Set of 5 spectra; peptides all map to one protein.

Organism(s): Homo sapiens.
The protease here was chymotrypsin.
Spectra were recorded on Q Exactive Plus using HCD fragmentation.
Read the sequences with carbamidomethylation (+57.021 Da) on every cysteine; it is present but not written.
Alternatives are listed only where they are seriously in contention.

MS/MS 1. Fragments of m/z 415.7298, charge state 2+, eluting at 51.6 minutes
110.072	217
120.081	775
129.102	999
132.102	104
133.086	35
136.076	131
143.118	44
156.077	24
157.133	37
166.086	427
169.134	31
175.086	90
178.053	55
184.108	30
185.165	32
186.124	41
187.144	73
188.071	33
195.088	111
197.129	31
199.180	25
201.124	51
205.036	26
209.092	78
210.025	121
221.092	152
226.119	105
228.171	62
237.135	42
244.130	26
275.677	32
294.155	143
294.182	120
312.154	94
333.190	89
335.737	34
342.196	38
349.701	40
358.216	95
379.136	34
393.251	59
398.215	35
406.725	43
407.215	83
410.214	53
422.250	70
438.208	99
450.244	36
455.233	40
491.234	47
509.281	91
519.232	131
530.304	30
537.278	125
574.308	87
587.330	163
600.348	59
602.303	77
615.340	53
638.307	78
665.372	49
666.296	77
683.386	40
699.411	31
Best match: DKGHVKF (confidence 0.99)
Ion assignments:
mz,ion
110.07,immonium H
120.08,immonium F
166.09,y1
226.12,b2-18
244.13,b2
294.16,internal GHV
294.18,y2
333.19,b6^2+
349.70,y6-17^2+
358.22,y6^2+
393.25,y3
406.73,p-18^2+
407.22,p-17^2+
410.21,a4
422.25,internal KGHV
438.21,b4
509.28,a5
530.30,y4
537.28,b5
587.33,y5
665.37,b6

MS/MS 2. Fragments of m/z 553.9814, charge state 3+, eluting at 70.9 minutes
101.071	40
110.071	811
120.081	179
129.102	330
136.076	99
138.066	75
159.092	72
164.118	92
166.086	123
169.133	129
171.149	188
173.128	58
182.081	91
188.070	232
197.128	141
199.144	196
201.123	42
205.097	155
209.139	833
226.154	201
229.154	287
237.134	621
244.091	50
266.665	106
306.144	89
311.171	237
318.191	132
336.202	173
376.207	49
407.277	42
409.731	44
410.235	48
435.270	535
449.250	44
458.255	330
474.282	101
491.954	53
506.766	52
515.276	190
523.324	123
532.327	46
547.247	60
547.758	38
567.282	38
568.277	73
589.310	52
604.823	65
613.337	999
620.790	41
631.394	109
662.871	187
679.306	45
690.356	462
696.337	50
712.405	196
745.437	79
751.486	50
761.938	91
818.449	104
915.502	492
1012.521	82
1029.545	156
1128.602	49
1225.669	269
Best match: HVVVPVNPKTDRLW (confidence 0.99)
Ion assignments:
mz,ion
110.07,immonium H
159.09,immonium W
169.13,internal VP-28
171.15,internal VV-28
197.13,internal VP
199.14,internal VV
205.10,y1
209.14,a2
226.15,internal PK
237.13,b2
266.67,b5^2+
311.17,internal PVN
318.19,b3-18
336.20,b3
407.28,a4
409.73,y6^2+
435.27,b4
449.25,y7-18^2+
458.26,y7^2+
474.28,y3
506.77,y8-17^2+
515.28,y8^2+
532.33,b5
589.31,y4
604.82,y10-17^2+
613.34,y10^2+
631.39,b6
662.87,y11^2+
690.36,y5
712.41,y12^2+
745.44,b7
761.94,y13^2+
818.45,y6
915.50,y7
1012.52,y8-17
1029.55,y8
1225.67,y10

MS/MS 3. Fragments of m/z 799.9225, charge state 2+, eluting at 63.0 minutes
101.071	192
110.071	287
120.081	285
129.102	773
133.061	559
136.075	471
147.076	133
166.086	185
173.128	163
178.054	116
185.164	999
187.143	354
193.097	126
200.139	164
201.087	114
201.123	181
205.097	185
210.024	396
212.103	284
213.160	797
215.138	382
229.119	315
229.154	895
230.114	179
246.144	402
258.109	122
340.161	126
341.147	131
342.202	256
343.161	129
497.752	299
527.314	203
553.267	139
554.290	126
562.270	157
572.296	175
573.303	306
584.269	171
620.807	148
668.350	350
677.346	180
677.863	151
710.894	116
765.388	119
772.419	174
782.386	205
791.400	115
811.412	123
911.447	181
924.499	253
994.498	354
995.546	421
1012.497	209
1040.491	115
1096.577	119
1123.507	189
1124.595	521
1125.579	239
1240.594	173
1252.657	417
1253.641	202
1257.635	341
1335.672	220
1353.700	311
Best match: IVEPSRELAEQTLN (confidence 0.99)
Ion assignments:
mz,ion
101.07,immonium Q
133.06,y1
185.16,a2
187.14,internal TL-28
201.09,internal AE
212.10,internal QT-18
213.16,b2
215.14,internal TL
229.12,y2-17
230.11,internal QT
246.14,y2
258.11,internal EQ
342.20,b3
554.29,b10-17^2+
620.81,y11-17^2+
668.35,b12-18^2+
677.35,b12^2+
791.40,p-17^2+
995.55,b9
1124.60,b10
1252.66,b11
1257.64,y11
1353.70,b12

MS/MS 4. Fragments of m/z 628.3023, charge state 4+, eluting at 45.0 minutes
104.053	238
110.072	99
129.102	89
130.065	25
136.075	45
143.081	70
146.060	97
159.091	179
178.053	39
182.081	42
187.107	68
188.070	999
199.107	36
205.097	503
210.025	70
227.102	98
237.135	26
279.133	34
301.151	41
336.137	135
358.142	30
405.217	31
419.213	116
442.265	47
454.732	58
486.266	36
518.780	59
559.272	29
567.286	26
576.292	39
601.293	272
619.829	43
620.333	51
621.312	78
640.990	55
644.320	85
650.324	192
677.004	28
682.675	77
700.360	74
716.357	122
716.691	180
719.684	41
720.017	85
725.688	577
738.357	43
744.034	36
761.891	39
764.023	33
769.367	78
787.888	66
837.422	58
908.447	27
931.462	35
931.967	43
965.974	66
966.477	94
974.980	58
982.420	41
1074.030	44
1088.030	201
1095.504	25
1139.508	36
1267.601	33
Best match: IRTDDVHAKDNTRPGANSPEMW (confidence 0.99)
Ion assignments:
mz,ion
104.05,immonium M
110.07,immonium H
159.09,immonium W
199.11,internal PE-28
205.10,y1
227.10,internal PE
237.14,internal VH
301.15,b5^2+
336.14,y2
358.14,internal PEM
419.21,b7^2+
454.73,b8^2+
486.27,b4
518.78,b9^2+
567.29,b10-18^2+
576.29,b10^2+
601.29,b5
621.31,b17^3+
650.32,b18^3+
682.68,b19^3+
700.36,b6
725.69,b20^3+
761.89,b13^2+
769.37,b21^3+
837.42,b7
931.46,b17^2+
931.97,b17^2+ isotope
965.97,b18-18^2+
966.48,b18-17^2+
974.98,b18^2+
1088.03,b20^2+

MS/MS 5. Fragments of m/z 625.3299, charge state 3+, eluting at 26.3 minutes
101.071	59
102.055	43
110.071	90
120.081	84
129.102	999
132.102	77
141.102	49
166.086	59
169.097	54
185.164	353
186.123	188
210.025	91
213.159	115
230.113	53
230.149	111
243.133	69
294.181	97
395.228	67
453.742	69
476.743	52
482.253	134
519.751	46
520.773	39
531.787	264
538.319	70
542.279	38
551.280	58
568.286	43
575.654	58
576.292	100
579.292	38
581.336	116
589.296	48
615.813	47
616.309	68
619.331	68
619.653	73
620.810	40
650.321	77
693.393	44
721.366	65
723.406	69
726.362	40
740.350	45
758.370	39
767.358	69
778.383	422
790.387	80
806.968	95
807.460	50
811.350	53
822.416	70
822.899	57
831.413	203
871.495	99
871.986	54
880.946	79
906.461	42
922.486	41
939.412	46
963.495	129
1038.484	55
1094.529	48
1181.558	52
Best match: IVKSQHSGN(deam)AQVTQTKF (confidence 0.95)
Ion assignments:
mz,ion
101.07,immonium Q
110.07,immonium H
120.08,immonium F
166.09,y1
185.16,a2
213.16,b2
294.18,y2
395.23,y3
476.74,b9^2+
576.29,b11^2+
619.33,p-18^3+
619.65,p-17^3+
693.39,b6
723.41,y6
758.37,y14-18^2+
767.36,y14^2+
822.42,y15-18^2+
822.90,y15-17^2+
831.41,y15^2+
880.95,y16^2+
922.49,y8
1094.53,y10
1181.56,y11

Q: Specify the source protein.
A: ATP-dependent RNA helicase DDX1 (DDX1, Q92499).

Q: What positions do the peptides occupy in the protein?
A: DKGHVKF (199-205), IVKSQHSGNAQVTQTKF (266-282), IVEPSRELAEQTLN (291-304), HVVVPVNPKTDRLW (443-456), IRTDDVHAKDNTRPGANSPEMW (464-485).

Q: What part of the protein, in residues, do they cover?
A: The protein has 740 residues and they cover 74 of them (10%).